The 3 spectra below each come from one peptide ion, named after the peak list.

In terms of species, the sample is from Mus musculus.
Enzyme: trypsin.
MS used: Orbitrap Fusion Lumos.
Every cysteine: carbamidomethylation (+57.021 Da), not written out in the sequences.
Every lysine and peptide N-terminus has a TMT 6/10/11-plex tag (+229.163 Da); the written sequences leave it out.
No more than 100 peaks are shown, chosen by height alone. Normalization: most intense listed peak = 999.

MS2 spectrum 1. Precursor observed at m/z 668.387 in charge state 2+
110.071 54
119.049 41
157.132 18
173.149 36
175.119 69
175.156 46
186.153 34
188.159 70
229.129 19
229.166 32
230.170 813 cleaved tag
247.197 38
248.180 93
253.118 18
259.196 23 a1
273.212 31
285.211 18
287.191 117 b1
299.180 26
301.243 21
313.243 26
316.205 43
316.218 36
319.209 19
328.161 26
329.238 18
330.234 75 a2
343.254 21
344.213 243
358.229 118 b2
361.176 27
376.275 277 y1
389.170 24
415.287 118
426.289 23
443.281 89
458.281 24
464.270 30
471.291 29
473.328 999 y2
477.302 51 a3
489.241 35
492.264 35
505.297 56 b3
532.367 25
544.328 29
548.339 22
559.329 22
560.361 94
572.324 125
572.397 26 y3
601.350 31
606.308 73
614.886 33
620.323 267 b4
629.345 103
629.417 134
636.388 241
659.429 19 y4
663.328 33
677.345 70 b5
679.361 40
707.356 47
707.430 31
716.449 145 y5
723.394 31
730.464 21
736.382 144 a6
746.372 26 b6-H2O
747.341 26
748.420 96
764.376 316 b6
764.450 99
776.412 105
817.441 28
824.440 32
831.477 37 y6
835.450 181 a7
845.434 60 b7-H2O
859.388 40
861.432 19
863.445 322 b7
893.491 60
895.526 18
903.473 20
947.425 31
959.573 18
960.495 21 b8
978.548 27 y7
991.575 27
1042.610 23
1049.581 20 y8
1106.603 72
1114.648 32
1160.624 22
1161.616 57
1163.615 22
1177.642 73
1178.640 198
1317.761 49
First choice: GAFDGSVPK
Estimated probability: 99%

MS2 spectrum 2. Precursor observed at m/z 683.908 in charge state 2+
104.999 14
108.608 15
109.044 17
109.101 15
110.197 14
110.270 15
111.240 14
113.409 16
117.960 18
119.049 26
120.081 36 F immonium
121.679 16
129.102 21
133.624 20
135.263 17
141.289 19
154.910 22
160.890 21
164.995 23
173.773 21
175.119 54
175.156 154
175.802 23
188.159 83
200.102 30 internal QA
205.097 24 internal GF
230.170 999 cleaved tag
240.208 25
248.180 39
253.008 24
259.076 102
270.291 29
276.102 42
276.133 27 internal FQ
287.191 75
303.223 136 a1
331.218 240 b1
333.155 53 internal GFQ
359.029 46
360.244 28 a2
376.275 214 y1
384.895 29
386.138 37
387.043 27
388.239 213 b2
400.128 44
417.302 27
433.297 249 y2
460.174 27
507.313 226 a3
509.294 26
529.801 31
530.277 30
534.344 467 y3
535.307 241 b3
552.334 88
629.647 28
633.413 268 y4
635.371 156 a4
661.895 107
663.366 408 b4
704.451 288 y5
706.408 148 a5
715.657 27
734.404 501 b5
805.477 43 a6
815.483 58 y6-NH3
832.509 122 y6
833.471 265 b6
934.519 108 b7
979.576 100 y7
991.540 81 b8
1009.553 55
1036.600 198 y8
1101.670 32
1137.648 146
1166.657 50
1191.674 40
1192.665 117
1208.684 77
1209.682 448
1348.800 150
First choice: TGFQAVTGK
Estimated probability: 99%

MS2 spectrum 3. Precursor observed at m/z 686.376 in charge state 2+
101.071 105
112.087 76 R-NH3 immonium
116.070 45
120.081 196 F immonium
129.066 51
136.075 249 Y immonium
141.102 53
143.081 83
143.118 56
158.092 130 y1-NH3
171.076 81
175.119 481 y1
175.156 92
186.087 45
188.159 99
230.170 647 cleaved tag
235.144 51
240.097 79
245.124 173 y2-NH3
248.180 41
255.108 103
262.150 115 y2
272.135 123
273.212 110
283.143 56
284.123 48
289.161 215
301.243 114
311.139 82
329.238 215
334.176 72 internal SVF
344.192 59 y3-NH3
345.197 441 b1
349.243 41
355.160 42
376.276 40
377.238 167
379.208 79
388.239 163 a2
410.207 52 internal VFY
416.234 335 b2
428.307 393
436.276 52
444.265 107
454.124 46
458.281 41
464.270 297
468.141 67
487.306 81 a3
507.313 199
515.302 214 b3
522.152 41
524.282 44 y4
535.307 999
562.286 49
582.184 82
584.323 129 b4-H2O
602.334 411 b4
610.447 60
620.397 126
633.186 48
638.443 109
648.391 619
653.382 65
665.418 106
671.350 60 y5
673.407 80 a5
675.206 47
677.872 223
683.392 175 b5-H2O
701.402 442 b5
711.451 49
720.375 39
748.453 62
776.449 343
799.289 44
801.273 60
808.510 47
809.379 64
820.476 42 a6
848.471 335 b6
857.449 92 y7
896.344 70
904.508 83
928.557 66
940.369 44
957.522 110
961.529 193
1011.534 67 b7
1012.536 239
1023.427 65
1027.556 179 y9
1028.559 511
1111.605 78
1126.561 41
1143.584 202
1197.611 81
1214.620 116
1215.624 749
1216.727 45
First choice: DAVSVFYVSR
Estimated probability: 99%